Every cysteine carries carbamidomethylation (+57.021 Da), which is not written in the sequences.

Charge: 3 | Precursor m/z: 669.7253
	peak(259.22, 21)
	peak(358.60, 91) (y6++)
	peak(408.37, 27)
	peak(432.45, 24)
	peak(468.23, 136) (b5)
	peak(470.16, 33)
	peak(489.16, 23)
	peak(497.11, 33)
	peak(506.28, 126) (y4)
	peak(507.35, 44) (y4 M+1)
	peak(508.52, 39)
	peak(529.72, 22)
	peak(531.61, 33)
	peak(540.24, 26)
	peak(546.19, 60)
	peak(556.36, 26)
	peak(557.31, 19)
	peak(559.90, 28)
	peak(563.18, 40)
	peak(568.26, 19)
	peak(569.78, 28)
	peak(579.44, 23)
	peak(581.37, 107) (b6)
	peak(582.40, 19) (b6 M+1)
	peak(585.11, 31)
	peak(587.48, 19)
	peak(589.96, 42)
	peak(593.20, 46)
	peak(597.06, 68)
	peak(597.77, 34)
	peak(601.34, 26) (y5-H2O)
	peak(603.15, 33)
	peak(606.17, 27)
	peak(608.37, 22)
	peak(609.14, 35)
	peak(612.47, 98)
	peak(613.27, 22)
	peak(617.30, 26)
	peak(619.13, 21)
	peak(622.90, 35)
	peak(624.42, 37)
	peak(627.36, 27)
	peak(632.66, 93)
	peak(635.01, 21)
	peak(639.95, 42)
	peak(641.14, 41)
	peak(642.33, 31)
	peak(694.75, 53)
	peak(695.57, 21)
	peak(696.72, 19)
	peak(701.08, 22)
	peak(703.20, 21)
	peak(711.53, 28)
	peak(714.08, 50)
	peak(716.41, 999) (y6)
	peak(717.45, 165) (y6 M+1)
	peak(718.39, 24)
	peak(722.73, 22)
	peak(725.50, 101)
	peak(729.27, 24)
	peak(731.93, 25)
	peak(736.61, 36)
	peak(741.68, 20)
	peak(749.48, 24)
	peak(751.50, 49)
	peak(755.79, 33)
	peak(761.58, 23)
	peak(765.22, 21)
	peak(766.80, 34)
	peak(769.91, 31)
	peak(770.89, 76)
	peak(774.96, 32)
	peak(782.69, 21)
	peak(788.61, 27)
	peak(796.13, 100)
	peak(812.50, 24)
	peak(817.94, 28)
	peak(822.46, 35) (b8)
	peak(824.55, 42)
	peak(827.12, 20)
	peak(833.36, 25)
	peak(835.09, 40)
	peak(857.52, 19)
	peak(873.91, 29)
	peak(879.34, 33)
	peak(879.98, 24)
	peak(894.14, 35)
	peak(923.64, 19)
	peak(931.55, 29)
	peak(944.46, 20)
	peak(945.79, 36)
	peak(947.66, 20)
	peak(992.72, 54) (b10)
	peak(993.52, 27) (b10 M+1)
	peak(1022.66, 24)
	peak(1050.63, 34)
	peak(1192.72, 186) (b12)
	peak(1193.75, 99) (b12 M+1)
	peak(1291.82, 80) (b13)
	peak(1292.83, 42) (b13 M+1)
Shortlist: {"LSPAVLLQGLAEVPIPSRF": "very high, 99%"}
Elemental formula: C94H155N23O25
Theoretical neutral mass: 2006.1564 Da
Mass error: -1.2 ppm
Explained intensity: 44%
Bonds covered: 7 of 18
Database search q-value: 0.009
Specificity: one end was not made by the enzyme

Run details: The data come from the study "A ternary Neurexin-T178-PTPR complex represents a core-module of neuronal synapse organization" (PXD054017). The study covers Mus musculus and Rattus norvegicus. Recorded for this sample: material: brain membrane fraction; treatment: affinity purification with anti-TAFA2; method: Orbitrap Elite, CID top10. Protease: trypsin. The data were collected using CID fragmentation. Fragments were measured at unit resolution, so match them within 0.5 m/z.